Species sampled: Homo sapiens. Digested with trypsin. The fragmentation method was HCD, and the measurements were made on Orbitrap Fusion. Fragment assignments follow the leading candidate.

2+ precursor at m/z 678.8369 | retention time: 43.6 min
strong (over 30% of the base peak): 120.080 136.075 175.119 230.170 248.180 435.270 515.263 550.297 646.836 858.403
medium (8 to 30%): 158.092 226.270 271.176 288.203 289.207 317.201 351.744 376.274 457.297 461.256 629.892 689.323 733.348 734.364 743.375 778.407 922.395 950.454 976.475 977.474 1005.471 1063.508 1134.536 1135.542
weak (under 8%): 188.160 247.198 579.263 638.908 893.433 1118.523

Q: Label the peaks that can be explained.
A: 175.12 [y1 +R]; 288.20 [y2 +I]; 435.27 [y3 +F]; 550.30 [y4 +D]; 778.41 [y6 +ID]; 893.43 [y7 +D]; 317.20 [b1 +[TMT6plex]-S]; 579.26 [b3 +M[Oxidation]D]; 922.40 [b6 +IDD]; 158.09 [y1-NH3]; 271.18 [y2-NH3]; 976.48 [y8-CH4SO]; 515.26 [b3-CH4SO]; 743.38 [b5-CH4SO]; 858.40 [b6-CH4SO]; 1005.47 [b7-CH4SO]; 289.21 [a1]; 646.84 [parent-CH4SO²⁺]; 120.08 [Imm-F]; 230.17 [intact tag]; 977.47 [y8-CH4SO M+1]

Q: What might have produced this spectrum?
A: {"[TMT6plex]-SM[Oxidation]DIDDFIR": "99%"}

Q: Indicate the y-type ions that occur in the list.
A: y1, y2, y3, y4, y6 and y7.

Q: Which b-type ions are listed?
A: b1, b3 and b6.

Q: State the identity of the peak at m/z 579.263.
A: At m/z 579.263 the ion is b3, which denotes the first 3 residues (SMD), charge 1+.